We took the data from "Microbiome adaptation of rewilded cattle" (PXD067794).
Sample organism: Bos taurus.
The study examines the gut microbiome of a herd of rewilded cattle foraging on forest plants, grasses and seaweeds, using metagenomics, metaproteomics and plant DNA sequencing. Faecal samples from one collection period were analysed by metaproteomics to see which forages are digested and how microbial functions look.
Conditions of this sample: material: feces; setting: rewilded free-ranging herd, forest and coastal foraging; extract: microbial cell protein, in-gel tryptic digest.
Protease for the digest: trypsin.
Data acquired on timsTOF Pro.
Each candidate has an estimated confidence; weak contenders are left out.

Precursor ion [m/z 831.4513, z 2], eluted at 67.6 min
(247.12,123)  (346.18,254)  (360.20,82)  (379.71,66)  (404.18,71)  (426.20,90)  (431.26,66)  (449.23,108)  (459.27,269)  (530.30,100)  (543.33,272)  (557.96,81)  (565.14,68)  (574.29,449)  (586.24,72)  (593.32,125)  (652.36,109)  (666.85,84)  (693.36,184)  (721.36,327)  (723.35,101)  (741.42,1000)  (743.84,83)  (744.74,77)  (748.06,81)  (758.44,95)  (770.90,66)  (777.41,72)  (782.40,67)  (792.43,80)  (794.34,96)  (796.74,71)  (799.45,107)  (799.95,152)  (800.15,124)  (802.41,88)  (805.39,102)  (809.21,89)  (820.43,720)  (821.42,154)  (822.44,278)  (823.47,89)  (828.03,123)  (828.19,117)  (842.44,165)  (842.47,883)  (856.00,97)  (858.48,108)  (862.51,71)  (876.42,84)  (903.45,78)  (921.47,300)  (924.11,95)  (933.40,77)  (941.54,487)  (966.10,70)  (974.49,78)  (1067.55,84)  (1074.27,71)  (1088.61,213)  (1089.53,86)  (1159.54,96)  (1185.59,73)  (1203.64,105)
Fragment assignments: 543.33 y5, 741.42 y7, 842.47 y8, 941.54 y9, 1088.61 y10, 1203.64 y11, 346.18 b3, 459.27 b4, 574.29 b5, 721.36 b6, 820.43 b7, 921.47 b8, 593.32 y11-H2O^2, 802.41 b7-H2O, 903.45 b8-H2O, 792.43 a7, 822.44 precursor-H2O^2, 360.20 internal M(+15.99)VL
Top hit: VM(+15.99)VLDFVTPTPLGTR
ID confidence: 99%
PTMs: oxidation on M2
Precursor neutral mass: 1660.888 Da